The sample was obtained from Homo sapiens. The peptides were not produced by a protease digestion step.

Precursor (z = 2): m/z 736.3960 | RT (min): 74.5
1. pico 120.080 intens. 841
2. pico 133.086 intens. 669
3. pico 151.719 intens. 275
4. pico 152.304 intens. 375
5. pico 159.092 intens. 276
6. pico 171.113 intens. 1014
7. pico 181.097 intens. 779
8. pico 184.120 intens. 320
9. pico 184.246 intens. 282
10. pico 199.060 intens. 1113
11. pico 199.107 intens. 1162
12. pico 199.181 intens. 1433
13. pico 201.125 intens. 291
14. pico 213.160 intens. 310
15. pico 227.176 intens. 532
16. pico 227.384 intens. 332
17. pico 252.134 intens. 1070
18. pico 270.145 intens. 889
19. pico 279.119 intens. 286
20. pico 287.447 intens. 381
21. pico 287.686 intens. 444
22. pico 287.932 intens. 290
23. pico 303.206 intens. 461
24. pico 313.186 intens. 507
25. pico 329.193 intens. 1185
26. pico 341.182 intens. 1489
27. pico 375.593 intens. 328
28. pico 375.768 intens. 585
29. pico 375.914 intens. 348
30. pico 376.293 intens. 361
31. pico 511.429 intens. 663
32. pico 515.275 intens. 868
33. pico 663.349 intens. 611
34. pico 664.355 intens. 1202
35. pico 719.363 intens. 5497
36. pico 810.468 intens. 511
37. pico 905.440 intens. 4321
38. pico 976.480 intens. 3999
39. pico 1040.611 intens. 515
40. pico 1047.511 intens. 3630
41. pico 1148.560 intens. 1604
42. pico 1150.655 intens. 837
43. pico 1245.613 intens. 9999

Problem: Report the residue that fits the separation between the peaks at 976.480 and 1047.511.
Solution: The separation is 71.031, consistent with alanine (A) at residue mass 71.037.

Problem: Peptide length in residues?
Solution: 13 residues.

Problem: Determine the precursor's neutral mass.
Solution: 1470.777 Da, obtained as 2 × (m/z − 1.00728).

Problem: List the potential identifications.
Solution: LLPTAAWGFWPRG (firm)

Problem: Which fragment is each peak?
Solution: Imm-F at 120.080 | Imm-W at 159.092 | internal PT-CO at 171.113 | internal PT-H2O at 181.097 | internal PT at 199.107 | a2 at 199.181 | b2 at 227.176 | internal PTA-H2O at 252.134 | internal PTA at 270.145 | y3 at 329.193 | internal PTAA at 341.182 | y4 at 515.275 | y6 at 719.363 | y7 at 905.440 | y8 at 976.480 | y9 at 1047.511 | y10 at 1148.560 | y11 at 1245.613

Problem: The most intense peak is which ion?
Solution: You are looking at y11 at m/z 1245.613, which corresponds to the last 11 residues (PTAAWGFWPRG), charge 1+.